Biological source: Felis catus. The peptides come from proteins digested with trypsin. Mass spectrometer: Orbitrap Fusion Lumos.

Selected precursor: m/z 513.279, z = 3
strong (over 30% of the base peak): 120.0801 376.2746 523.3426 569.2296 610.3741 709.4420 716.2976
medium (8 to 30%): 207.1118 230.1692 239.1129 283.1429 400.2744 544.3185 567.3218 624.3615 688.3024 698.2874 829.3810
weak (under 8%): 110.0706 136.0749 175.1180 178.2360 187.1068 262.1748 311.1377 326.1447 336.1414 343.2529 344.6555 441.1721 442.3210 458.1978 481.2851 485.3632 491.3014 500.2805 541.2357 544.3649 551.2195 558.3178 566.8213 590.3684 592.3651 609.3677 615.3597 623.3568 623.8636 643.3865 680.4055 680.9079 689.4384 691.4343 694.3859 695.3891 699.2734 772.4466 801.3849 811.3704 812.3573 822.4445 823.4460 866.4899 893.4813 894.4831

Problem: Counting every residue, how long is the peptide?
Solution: Residues: 11.

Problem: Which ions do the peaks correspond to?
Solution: y1 +K(+229.16) = 376.2746, y2 +F = 523.3426, y2²⁺ = 262.1748, y3 +S = 610.3741, y4 +V = 709.4420, b2 +TH = 239.1129, b3 +S = 326.1447, b4 +D = 441.1721, b5 +Q = 569.2296, b6 +F = 716.2976, b7 +L = 829.3810, y3-H2O = 592.3651, y4-H2O = 691.4343, b5-H2O = 551.2195, b6-H2O = 698.2874, b6-NH3 = 699.2734, b7-H2O = 811.3704, b7-NH3 = 812.3573, a5 = 541.2357, a6 = 688.3024, a7 = 801.3849, VS internal = 187.1068, immonium H = 110.0706, immonium F = 120.0801, tag ion = 230.1692

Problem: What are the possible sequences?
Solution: THSDQFLVSFK(+229.16)
Posterior probability: 0.99

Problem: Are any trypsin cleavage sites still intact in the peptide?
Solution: Zero.